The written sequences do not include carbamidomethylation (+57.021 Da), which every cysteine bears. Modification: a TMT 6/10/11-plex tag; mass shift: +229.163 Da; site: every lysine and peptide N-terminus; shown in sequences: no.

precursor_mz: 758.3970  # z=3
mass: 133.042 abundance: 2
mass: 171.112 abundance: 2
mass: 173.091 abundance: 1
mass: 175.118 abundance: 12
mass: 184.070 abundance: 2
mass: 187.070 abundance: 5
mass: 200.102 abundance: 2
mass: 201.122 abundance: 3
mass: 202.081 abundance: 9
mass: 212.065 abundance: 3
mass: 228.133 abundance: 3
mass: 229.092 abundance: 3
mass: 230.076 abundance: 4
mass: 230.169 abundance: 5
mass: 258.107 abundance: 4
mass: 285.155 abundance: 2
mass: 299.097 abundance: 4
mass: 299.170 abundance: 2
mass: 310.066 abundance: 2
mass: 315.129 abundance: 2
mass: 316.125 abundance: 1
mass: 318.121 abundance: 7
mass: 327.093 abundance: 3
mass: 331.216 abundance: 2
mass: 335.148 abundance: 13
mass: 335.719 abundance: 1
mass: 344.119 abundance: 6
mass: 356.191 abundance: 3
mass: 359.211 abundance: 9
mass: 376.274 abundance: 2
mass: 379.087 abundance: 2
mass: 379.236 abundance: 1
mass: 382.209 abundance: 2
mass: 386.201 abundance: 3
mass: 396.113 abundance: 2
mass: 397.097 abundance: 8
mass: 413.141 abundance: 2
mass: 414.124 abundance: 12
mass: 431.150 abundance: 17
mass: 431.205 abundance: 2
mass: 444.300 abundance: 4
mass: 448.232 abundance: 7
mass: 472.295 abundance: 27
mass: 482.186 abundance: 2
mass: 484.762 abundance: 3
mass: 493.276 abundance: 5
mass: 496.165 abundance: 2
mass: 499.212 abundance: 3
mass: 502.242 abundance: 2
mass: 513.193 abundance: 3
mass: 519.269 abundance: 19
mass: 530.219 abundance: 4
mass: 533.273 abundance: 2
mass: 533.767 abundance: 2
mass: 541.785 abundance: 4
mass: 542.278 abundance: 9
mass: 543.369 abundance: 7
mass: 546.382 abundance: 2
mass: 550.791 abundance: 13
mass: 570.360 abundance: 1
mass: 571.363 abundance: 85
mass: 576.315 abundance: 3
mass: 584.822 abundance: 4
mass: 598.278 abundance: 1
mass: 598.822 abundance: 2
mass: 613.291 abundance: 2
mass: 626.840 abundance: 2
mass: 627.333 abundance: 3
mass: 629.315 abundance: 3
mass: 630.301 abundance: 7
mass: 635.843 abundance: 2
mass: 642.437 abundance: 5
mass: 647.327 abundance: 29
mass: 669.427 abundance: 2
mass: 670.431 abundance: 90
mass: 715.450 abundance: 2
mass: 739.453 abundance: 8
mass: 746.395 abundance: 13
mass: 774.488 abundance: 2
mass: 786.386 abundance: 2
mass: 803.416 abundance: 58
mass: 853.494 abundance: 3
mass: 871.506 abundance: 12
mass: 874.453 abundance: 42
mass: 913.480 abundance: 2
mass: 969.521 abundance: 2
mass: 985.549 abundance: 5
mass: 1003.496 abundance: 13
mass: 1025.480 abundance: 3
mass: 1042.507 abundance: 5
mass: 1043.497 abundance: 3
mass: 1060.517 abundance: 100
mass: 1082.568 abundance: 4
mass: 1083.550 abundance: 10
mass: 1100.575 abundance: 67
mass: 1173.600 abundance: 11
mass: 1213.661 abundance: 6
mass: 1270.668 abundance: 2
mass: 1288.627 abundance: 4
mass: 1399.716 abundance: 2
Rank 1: ELVVSNNDIGEAGVQALCR
Assignment confidence: 0.99
Mods: only the fixed ones
Elemental formula: C92[13C]4H162N27[15N]O33S
Mass error: +0.3 ppm
Matched intensity: 84%
Bond coverage: 17 of 18
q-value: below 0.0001
From protein: Ribonuclease inhibitor (RNH1, A0ABI7W5Q9)
Observed mass: 2272.169 Da
Order taken from the database: S5-N6
Peak annotations:
| m/z | ion |
|---|---|
| 133.042 | immonium C(cam) |
| 171.112 | internal IG |
| 175.118 | y1 |
| 184.070 | internal SN-H2O |
| 187.070 | internal GE |
| 200.102 | internal QA |
| 202.081 | internal SN |
| 228.133 | internal VQ |
| 229.092 | internal NN |
| 230.076 | internal ND |
| 230.169 | cleaved tag |
| 258.107 | internal GEA |
| 285.155 | internal GVQ |
| 299.170 | internal VQA |
| 315.129 | internal GEAG |
| 316.125 | internal SNN |
| 318.121 | y2-NH3 |
| 331.216 | a1 |
| 335.148 | y2 |
| 344.119 | internal NND |
| 356.191 | internal AGVQ |
| 359.211 | b1 |
| 431.150 | internal SNND |
| 431.205 | y3-NH3 |
| 444.300 | a2 |
| 448.232 | y3 |
| 472.295 | b2 |
| 502.242 | y4-NH3 |
| 519.269 | y4 |
| 543.369 | a3 |
| 571.363 | b3 |
| 630.301 | y5-NH3 |
| 642.437 | a4 |
| 647.327 | y5 |
| 670.431 | b4 |
| 739.453 | b5-H2O |
| 746.395 | y6 |
| 786.386 | y7-NH3 |
| 803.416 | y7 |
| 853.494 | b6-H2O |
| 871.506 | b6 |
| 874.453 | y8 |
| 985.549 | b7 |
| 1003.496 | y9 |
| 1042.507 | y10-H2O |
| 1043.497 | y10-NH3 |
| 1060.517 | y10 |
| 1082.568 | b8-H2O |
| 1083.550 | b8-NH3 |
| 1100.575 | b8 |
| 1173.600 | y11 |
| 1213.661 | b9 |
| 1270.668 | b10 |
| 1288.627 | y12 |
| 1399.716 | b11 |

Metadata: Organism of origin: Felis catus. Sample conditions: material: kidney cortex. Cleavage enzyme: trypsin. Instrument for these spectra: Orbitrap Fusion Lumos.